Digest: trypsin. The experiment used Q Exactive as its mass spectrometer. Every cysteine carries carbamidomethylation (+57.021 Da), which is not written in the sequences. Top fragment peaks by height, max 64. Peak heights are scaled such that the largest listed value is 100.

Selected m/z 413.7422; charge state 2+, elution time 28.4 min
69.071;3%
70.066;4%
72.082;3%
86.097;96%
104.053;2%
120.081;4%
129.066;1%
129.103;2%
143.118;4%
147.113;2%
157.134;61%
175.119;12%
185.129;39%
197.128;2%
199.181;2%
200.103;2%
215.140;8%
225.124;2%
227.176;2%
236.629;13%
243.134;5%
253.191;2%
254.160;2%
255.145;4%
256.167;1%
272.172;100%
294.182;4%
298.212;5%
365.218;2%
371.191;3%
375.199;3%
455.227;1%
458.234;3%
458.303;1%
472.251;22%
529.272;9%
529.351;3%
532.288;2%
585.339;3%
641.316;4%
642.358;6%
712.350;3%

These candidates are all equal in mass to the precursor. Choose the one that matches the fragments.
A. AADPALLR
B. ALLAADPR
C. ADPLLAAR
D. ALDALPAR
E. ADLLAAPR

Answer: B
Count of matched b and y ions: 1 for A, 7 for B, 1 for C, 4 for D and 2 for E.

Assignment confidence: very strong
Ion assignments:
imm P: 70.066
imm L/I: 86.097
a2: 157.134
y1: 175.119
b2: 185.129
internal LL-CO: 199.181
internal LL: 227.176
y2-H2O: 254.160
y2-NH3: 255.145
internal LAA: 256.167
y2: 272.172
b3: 298.212
internal LAAD: 371.191
y4: 458.234
y5: 529.272
y6: 642.358